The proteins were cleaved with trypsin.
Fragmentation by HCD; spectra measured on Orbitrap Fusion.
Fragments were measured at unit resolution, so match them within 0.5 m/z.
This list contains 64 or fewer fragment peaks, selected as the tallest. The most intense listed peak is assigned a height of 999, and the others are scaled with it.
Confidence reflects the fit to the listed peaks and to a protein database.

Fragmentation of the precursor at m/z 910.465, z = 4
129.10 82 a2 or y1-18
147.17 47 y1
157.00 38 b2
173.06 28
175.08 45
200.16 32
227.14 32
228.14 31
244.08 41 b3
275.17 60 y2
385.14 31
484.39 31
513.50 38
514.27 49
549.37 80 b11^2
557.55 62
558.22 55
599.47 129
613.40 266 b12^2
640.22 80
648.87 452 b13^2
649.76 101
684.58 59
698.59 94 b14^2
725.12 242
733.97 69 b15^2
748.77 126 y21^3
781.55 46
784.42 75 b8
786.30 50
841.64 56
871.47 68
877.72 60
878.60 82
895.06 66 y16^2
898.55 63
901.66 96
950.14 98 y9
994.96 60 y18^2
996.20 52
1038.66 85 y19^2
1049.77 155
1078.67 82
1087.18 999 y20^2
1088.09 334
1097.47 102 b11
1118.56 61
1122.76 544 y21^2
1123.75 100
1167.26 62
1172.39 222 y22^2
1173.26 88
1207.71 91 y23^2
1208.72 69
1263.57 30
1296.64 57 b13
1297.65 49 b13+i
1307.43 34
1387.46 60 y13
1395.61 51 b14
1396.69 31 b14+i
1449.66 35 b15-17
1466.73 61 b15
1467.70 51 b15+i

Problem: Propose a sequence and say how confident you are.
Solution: VGSSLRPSLEAQAVAPSAEWSKPPRSSSSAVEDQK 99%